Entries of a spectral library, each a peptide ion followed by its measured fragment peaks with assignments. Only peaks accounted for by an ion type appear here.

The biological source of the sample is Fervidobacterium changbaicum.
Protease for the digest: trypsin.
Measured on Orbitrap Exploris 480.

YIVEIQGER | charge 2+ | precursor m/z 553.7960
```
{136.075, 6367} = imm(Y)
{175.119, 1359} = y1
{229.118, 908} = internal-VE
{249.159, 7128} = a2
{277.154, 2907} = b2
{361.183, 842} = y3
{489.239, 540} = y4
{602.326, 1794} = y5
{731.368, 3911} = y6
{830.437, 9999} = y7
{943.516, 921} = y8
```
Confidence: 0.99

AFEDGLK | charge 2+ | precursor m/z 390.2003
```
{120.080, 9999} = imm(F)
{129.102, 2961} = y1-H2O
{130.086, 1634} = y1-NH3
{143.118, 1416} = internal-GL-CO
{147.112, 2868} = y1
{171.112, 445} = internal-GL
{191.117, 5820} = a2
{219.112, 754} = b2
{242.186, 188} = y2-H2O
{249.123, 531} = internal-FE-CO
{260.197, 322} = y2
{277.118, 402} = internal-FE
{302.097, 927} = internal-EDG
{317.218, 1865} = y3
{354.680, 181} = y6++
{432.243, 1126} = y4
{543.277, 1157} = y5-H2O
{561.286, 3628} = y5
{708.355, 1748} = y6
```
Confidence: 0.99

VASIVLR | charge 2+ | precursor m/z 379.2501
```
{143.118, 6047} = a2
{158.092, 2186} = y1-NH3
{171.112, 3752} = b2
{173.128, 2411} = internal-SI-CO
{175.119, 9835} = y1
{201.122, 1428} = internal-SI
{213.160, 687} = internal-IV
{271.175, 1002} = y2-NH3
{288.202, 1206} = y2
{300.190, 872} = internal-SIV
{387.272, 2872} = y3
{500.353, 1189} = y4
{587.388, 9999} = y5
{640.406, 1282} = y6-H2O
{658.423, 6240} = y6
```
Confidence: 0.99